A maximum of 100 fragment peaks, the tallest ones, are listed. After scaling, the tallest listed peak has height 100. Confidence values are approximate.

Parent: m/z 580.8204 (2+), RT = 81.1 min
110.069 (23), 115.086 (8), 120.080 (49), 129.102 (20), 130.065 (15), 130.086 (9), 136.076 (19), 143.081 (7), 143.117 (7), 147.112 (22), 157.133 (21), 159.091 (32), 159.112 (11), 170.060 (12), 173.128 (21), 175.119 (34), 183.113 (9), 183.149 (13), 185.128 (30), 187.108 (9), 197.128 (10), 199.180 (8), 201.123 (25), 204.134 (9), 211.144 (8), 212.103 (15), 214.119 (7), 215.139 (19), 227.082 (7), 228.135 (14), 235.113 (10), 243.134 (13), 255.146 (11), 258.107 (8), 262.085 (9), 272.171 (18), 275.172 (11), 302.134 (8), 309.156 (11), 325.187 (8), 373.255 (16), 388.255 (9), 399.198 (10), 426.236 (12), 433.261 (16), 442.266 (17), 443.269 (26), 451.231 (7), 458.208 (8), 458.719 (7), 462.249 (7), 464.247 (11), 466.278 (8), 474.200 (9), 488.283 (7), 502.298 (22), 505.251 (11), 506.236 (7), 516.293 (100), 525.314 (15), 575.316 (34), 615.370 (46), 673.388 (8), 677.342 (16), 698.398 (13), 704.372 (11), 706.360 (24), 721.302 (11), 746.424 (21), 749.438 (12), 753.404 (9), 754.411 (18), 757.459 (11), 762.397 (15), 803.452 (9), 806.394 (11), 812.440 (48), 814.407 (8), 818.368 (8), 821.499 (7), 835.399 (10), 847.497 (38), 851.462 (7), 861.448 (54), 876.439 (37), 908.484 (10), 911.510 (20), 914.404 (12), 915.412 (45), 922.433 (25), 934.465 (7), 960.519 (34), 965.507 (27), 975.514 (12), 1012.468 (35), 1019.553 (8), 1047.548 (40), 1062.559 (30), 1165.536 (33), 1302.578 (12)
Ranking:
1. LSVDMINLAGK	high
PTMs: none | Chemical formula: C50H89N13O16S | Precursor error: -0.7 ppm | Cleavages seen: 9 of 10 | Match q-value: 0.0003 | Residues the ladder does not order: M5-I6
Fragment assignments: y1-H2O at 129.10, y1-NH3 at 130.09, y1 at 147.11, a2 at 173.13, b2-H2O at 183.11, y2-NH3 at 187.11, b2 at 201.12, y2 at 204.13, y3 at 275.17, y4 at 388.26, y5 at 502.30, y7 at 746.42, y8 at 861.45, y9 at 960.52, y10 at 1047.55

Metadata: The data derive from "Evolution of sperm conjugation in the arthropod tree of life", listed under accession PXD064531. Peptides were generated by digestion with trypsin. Which instrument? Orbitrap Fusion Lumos.